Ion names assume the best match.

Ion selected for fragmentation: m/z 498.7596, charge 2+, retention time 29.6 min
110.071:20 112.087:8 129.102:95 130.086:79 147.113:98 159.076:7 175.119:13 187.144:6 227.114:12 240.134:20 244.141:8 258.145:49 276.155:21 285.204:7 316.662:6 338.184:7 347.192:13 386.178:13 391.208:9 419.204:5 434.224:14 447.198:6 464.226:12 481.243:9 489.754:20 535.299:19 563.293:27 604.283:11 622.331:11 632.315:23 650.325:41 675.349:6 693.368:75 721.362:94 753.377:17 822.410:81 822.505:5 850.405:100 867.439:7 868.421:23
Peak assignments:
y1 +K	147.11
y2 +E	276.16
y3 +A	347.19
y4 +S	434.22
y7 +GYV	753.38
b2 +SR	244.14
b4 +GY	464.23
b5 +V	563.29
b6 +S	650.33
b7 +A	721.36
b8 +E	850.41
y1-H2O	129.10
y1-NH3	130.09
y2-H2O	258.15
b2-NH3	227.11
b4-NH3	447.20
b6-H2O	632.32
b6-H2O(2+)	316.66
a5	535.30
a6	622.33
a7	693.37
a8	822.41
parent-H2O(2+)	489.75
int SA	159.08
Imm-R-NH3	112.09
Assignment: SRGYVSAEK
Assignment confidence: 99%
Close rivals: none
Chemical formula: C42H69N13O15; Calculated mass: 995.5036 Da; Explained intensity: 85%; Bond coverage: 6 of 8; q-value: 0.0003; Protein's organism: Dehalobacter restrictus

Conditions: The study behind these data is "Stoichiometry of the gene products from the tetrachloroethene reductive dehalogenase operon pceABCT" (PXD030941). Taxon: Dehalobacter restrictus. Digestion of the proteins employed trypsin. Fragmentation: HCD; instrument: Orbitrap Exploris 480.